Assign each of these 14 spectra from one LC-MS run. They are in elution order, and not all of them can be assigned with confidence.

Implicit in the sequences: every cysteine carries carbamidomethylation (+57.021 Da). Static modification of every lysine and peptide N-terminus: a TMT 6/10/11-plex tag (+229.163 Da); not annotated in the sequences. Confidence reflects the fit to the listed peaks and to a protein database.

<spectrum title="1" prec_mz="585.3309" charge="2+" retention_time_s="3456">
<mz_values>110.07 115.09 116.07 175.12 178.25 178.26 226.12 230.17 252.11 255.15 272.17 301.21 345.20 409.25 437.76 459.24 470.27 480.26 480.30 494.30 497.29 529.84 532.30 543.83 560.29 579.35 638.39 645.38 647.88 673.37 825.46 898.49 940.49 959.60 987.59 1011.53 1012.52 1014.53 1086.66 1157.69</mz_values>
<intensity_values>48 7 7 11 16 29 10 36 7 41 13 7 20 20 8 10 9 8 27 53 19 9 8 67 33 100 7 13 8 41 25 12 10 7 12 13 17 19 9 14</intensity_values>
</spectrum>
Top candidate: DNTLPQPR
Match confidence: high, 99%
Alternative assignments: -
PTMs: only the fixed ones; Monoisotopic mass: 1168.6403 Da; Matched intensity: 35%; Backbone bonds with an ion: 6 of 7; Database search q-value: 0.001; Taxon: Desulfitobacterium hafniense
Identified fragments:
- 255.15: y2-NH3
- 673.37: b4
- 230.17: tag ion
- 560.29: b3
- 825.46: y7
- 345.20: b1
- 497.29: y4
- 272.17: y2
- 645.38: a4
- 898.49: b6
- 175.12: y1
- 459.24: b2
- 532.30: a3
- 480.26: y4-NH3

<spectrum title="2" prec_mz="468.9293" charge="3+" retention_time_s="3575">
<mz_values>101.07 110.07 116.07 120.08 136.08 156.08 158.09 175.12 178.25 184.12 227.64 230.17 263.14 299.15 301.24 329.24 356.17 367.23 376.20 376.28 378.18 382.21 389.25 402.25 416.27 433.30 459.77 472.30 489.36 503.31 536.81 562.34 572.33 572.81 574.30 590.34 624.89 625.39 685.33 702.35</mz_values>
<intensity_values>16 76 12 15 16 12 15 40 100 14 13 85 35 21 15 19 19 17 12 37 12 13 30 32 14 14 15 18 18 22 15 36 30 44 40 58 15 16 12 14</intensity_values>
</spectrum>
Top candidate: VSSSIQGDQVR
Match confidence: high, 99%
Alternative assignments: -
PTMs: only the fixed ones; Monoisotopic mass: 1403.7571 Da; Matched intensity: 43%; Backbone bonds with an ion: 8 of 10; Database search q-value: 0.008; Taxon: Desulfitobacterium hafniense
Identified fragments:
- 230.17: tag ion
- 590.34: b4
- 175.12: y1
- 574.30: y5
- 562.34: a4
- 402.25: y3
- 572.33: b4-H2O
- 503.31: b3
- 329.24: b1
- 101.07: imm Q
- 301.24: a1
- 158.09: y1-NH3
- 416.27: b2
- 702.35: y6
- 685.33: y6-NH3

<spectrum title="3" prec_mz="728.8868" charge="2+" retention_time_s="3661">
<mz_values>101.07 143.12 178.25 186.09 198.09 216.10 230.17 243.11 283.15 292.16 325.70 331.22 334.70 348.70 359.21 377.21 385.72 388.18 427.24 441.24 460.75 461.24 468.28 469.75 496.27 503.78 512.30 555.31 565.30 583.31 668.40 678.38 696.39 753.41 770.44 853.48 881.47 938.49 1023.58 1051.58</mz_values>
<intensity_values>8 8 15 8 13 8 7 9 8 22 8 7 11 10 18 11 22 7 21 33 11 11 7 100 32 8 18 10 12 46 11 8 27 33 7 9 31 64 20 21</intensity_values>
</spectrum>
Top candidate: EHSLGQGIQSAT
Match confidence: high, 99%
Alternative assignments: -
PTMs: only the fixed ones; Monoisotopic mass: 1455.7521 Da; Matched intensity: 77%; Backbone bonds with an ion: 8 of 11; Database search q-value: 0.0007; Taxon: Desulfitobacterium hafniense
Identified fragments:
- 469.75: b7^2+
- 938.49: b7
- 583.31: b3
- 441.24: b6^2+
- 753.41: b5
- 496.27: b2
- 881.47: b6
- 696.39: b4
- 1051.58: b8
- 1023.58: a8
- 359.21: b1
- 198.09: int QS-H2O
- 565.30: b3-H2O
- 461.24: b7-NH3^2+
- 460.75: b7-H2O^2+
- 668.40: a4
- 555.31: a3
- 853.48: a6
- 243.11: int GQG
- 101.07: imm Q
- 678.38: b4-H2O
- 216.10: int QS
- 186.09: int GQ
- 468.28: a2
- 230.17: tag ion
- 388.18: y4-H2O
- 331.22: a1

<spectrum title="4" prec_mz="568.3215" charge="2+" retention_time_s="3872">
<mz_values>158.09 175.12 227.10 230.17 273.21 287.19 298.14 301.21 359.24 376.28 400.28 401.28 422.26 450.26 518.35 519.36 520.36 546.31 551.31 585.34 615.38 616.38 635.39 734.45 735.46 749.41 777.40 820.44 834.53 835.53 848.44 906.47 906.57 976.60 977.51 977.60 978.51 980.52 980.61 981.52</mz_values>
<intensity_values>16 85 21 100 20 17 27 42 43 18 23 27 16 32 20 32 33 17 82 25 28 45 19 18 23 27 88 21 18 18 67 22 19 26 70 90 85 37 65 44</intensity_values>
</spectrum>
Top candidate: GYTPEAIR
Match confidence: high, 99%
Alternative assignments: -
PTMs: only the fixed ones; Monoisotopic mass: 1134.6236 Da; Matched intensity: 42%; Backbone bonds with an ion: 6 of 7; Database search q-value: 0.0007; Taxon: Desulfitobacterium hafniense
Identified fragments:
- 230.17: tag ion
- 777.40: b5
- 175.12: y1
- 551.31: b3
- 848.44: b6
- 359.24: y3
- 450.26: b2
- 749.41: a5
- 298.14: int PEA
- 585.34: y5
- 820.44: a6
- 287.19: b1
- 158.09: y1-NH3
- 422.26: a2

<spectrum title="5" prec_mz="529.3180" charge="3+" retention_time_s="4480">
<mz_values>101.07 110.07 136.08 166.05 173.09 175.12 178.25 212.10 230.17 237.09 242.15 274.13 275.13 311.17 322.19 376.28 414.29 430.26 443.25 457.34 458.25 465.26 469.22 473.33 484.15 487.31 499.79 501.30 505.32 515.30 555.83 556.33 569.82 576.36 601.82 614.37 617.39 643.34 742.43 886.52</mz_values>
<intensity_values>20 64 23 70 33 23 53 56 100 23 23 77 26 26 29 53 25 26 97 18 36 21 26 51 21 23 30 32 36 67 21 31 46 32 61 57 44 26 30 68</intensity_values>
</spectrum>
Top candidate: DGLVQQVGSPK
Match confidence: high, 99%
Alternative assignments: -
PTMs: only the fixed ones; Monoisotopic mass: 1584.9241 Da; Matched intensity: 27%; Backbone bonds with an ion: 6 of 10; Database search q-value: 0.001; Taxon: Desulfitobacterium hafniense
Identified fragments:
- 230.17: tag ion
- 515.30: b3
- 614.37: b4
- 376.28: y1
- 473.33: y2
- 617.39: y4
- 742.43: b5
- 487.31: a3
- 101.07: imm Q

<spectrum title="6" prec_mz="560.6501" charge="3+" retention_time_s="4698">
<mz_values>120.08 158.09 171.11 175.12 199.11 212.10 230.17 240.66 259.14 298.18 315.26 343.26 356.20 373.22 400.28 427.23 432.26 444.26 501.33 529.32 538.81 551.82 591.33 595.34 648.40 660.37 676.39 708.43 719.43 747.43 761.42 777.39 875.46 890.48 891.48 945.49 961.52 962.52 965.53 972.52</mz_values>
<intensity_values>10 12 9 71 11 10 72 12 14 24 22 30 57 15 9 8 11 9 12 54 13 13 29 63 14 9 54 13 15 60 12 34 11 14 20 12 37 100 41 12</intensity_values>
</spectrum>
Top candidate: LHDIPNTVESAVR
Match confidence: high, 99%
Alternative assignments: -
PTMs: only the fixed ones; Monoisotopic mass: 1678.9205 Da; Matched intensity: 35%; Backbone bonds with an ion: 9 of 12; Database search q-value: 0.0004; Taxon: Desulfitobacterium hafniense
Identified fragments:
- 230.17: tag ion
- 175.12: y1
- 595.34: b3
- 343.26: b1
- 298.18: b3^2+
- 315.26: a1
- 708.43: b4
- 240.66: b2^2+
- 158.09: y1-NH3
- 972.52: y9
- 761.42: y7
- 432.26: y4
- 875.46: y8
- 660.37: y6

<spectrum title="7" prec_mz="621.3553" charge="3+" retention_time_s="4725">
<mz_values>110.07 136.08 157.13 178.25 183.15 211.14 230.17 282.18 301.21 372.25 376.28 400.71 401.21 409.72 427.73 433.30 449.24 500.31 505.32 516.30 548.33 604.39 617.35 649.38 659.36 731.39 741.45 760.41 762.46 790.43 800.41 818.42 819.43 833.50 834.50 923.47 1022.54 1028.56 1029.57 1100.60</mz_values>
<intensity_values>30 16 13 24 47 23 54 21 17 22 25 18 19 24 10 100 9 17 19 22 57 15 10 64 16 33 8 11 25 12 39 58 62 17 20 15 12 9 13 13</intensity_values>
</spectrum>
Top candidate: LNSDTYVVHVEK
Match confidence: high, 99%
Alternative assignments: -
PTMs: only the fixed ones; Monoisotopic mass: 1861.0351 Da; Matched intensity: 21%; Backbone bonds with an ion: 8 of 11; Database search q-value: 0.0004; Taxon: Desulfitobacterium hafniense
Identified fragments:
- 230.17: tag ion
- 110.07: imm H
- 376.28: y1
- 505.32: y2
- 136.08: imm Y
- 659.36: b4
- 923.47: b6
- 604.39: y3
- 1022.54: b7
- 760.41: b5
- 741.45: y4

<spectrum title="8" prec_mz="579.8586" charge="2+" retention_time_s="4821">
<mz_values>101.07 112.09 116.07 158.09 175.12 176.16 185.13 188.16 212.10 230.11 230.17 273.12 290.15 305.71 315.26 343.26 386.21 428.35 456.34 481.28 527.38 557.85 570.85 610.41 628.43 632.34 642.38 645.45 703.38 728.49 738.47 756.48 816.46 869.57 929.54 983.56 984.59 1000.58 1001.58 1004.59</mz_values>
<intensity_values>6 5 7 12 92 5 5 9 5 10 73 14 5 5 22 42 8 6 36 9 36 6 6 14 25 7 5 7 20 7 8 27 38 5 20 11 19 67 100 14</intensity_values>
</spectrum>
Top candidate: LIATQLDR
Match confidence: high, 99%
Alternative assignments: -
PTMs: only the fixed ones; Monoisotopic mass: 1157.6971 Da; Matched intensity: 68%; Backbone bonds with an ion: 7 of 7; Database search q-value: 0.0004; Taxon: Desulfitobacterium hafniense
Identified fragments:
- 175.12: y1
- 230.17: tag ion
- 343.26: b1
- 816.46: y7
- 527.38: b3
- 456.34: b2
- 756.48: b5
- 628.43: b4
- 315.26: a1
- 703.38: y6
- 984.59: b7
- 610.41: b4-H2O
- 273.12: y2-NH3
- 158.09: y1-NH3
- 230.11: int TQ
- 386.21: y3-NH3
- 738.47: b5-H2O
- 728.49: a5
- 632.34: y5
- 570.85: precursor-H2O^2+
- 428.35: a2
- 101.07: imm Q
- 290.15: y2
- 185.13: int IA
- 869.57: b6
- 212.10: int TQ-H2O
- 112.09: imm R-NH3

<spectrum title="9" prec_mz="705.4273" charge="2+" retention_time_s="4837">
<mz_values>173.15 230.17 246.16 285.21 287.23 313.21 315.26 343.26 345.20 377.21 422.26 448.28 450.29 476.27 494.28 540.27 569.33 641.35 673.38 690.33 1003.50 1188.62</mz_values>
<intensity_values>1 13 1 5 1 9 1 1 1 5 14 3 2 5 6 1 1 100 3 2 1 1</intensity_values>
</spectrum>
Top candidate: DVVGGTLYK
Match confidence: low, 60%
Alternative assignments: -
Identified fragments:
- 230.17: tag ion
- 345.20: b1

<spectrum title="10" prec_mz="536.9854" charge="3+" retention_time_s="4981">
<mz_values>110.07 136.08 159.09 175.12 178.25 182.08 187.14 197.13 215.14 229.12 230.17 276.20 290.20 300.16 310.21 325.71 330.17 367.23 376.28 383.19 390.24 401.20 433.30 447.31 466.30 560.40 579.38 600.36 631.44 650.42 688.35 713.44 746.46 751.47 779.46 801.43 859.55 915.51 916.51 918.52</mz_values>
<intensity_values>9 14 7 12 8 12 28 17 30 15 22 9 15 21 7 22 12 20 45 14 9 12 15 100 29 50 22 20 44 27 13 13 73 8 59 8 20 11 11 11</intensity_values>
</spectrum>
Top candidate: DASGQIIYVGK
Match confidence: fairly high, 90%
Alternative assignments: -
PTMs: only the fixed ones; Monoisotopic mass: 1607.9289 Da; Matched intensity: 13%; Backbone bonds with an ion: 4 of 10; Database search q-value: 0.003; Taxon: Desulfitobacterium hafniense
Identified fragments:
- 376.28: y1
- 230.17: tag ion
- 433.30: y2
- 136.08: imm Y
- 688.35: b5
- 801.43: b6

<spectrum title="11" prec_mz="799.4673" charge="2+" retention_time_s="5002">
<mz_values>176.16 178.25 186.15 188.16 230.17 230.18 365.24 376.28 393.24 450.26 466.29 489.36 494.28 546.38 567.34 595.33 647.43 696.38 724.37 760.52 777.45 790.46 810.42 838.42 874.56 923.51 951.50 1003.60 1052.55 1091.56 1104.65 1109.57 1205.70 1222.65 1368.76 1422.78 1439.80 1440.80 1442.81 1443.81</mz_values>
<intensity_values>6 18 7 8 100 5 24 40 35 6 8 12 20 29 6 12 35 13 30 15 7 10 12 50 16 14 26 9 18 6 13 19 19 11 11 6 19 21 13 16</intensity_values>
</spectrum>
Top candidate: YTTENLTGLK
Match confidence: high, 99%
Alternative assignments: -
PTMs: only the fixed ones; Monoisotopic mass: 1596.9129 Da; Matched intensity: 81%; Backbone bonds with an ion: 9 of 9; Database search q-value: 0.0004; Taxon: Desulfitobacterium hafniense
Identified fragments:
- 230.17: tag ion
- 838.42: b5
- 376.28: y1
- 647.43: y4
- 393.24: b1
- 724.37: b4
- 546.38: y3
- 951.50: b6
- 365.24: a1
- 494.28: b2
- 1109.57: b8
- 1205.70: y9
- 1052.55: b7
- 874.56: y6
- 760.52: y5
- 923.51: a6
- 1104.65: y8
- 696.38: a4
- 595.33: b3
- 810.42: a5
- 489.36: y2
- 1222.65: b9
- 790.46: precursor-H2O^2+
- 1003.60: y7
- 466.29: a2
- 1091.56: b8-H2O
- 567.34: a3

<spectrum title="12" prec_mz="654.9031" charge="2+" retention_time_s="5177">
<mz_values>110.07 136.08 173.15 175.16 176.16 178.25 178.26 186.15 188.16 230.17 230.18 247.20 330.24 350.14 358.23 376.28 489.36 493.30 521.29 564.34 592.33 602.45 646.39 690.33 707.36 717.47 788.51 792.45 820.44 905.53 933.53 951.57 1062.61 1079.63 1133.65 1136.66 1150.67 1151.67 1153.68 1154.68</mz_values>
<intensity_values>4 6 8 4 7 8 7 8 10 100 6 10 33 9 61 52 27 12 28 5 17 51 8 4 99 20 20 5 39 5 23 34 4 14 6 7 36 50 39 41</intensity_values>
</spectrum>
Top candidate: QYADLLK
Match confidence: high, 99%
Alternative assignments: -
PTMs: only the fixed ones; Monoisotopic mass: 1307.7855 Da; Matched intensity: 71%; Backbone bonds with an ion: 6 of 6; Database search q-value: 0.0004; Taxon: Desulfitobacterium hafniense
Identified fragments:
- 230.17: tag ion
- 707.36: b4
- 358.23: b1
- 376.28: y1
- 602.45: y3
- 820.44: b5
- 951.57: y6
- 330.24: a1
- 521.29: b2
- 489.36: y2
- 933.53: b6
- 788.51: y5
- 717.47: y4
- 592.33: b3
- 493.30: a2
- 350.14: int YAD
- 646.39: precursor-NH3^2+
- 136.08: imm Y
- 792.45: a5
- 564.34: a3
- 905.53: a6
- 690.33: b4-NH3

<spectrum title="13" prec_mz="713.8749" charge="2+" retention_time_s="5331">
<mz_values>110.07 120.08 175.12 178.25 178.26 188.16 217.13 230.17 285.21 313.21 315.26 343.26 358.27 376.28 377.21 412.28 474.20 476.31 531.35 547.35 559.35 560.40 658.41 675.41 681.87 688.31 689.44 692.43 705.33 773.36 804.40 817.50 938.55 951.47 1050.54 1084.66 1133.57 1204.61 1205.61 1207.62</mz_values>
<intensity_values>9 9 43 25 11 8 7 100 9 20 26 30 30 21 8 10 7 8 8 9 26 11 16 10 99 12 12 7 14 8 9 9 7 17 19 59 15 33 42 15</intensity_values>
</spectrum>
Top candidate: M[Oxidation]VFVGPFNDR
Match confidence: high, 99%
Alternative assignments: -
PTMs: oxidation on M1; Monoisotopic mass: 1425.7278 Da; Matched intensity: 45%; Backbone bonds with an ion: 5 of 9; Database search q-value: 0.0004; Taxon: Desulfitobacterium hafniense
Identified fragments:
- 230.17: tag ion
- 681.87: precursor-CH4SO^2+
- 175.12: y1
- 559.35: b3-CH4SO
- 1050.54: y9
- 951.47: y8
- 658.41: b4-CH4SO
- 705.33: y6
- 688.31: y6-NH3
- 412.28: b2-CH4SO
- 120.08: imm F
- 804.40: y7
- 377.21: b1
Looks chimeric with: IPAVQEAIK (2+), giving y1 376.28, y3 560.40, y4 689.44, y5 817.50, b7 938.55, y8 1084.66

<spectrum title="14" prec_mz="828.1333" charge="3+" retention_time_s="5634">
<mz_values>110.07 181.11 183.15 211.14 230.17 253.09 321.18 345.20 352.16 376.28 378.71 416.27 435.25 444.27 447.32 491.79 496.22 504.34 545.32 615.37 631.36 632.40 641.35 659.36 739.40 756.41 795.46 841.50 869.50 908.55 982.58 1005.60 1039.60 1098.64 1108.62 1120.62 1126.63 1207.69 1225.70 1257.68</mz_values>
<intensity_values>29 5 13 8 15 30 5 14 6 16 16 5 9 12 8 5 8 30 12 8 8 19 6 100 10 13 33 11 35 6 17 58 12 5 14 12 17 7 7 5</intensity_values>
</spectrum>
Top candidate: DVTNPLLGSVHDPIYQGAK
Match confidence: high, 99%
Alternative assignments: -
PTMs: only the fixed ones; Monoisotopic mass: 2481.3633 Da; Matched intensity: 93%; Backbone bonds with an ion: 18 of 18; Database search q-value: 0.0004; Taxon: Desulfitobacterium hafniense
Identified fragments:
- 659.36: b4
- 1005.60: y7
- 869.50: b6
- 795.46: y5
- 253.09: int HD
- 504.34: y3
- 110.07: imm H
- 632.40: y4
- 982.58: b7
- 1126.63: b9
- 376.28: y1
- 230.17: tag ion
- 345.20: b1
- 1108.62: b9-H2O
- 183.15: int PL-CO
- 756.41: b5
- 545.32: b3
- 1120.62: y8
- 1039.60: b8
- 444.27: b2
- 841.50: a6
- 739.40: b12^2+
- 631.36: a4
- 447.32: y2
- 211.14: int PL
- 615.37: y4-NH3
- 1207.69: b10-H2O
- 1225.70: b10
- 908.55: y6
- 641.35: b4-H2O
- 352.16: int VHD
- 416.27: a2
- 1098.64: a9
- 1257.68: y9

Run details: This one is from Desulfitobacterium hafniense DCB-2. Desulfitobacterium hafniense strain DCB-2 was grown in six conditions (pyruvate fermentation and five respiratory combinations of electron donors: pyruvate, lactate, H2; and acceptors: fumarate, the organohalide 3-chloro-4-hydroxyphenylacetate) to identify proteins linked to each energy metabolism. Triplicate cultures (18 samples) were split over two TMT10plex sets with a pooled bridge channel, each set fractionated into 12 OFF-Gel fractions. Sample conditions: strain: DCB-2; material: cells; extract: OFF-Gel peptide fraction; fraction: 04. The enzyme used for digestion was trypsin. Which instrument and fragmentation? Orbitrap Fusion Lumos and HCD.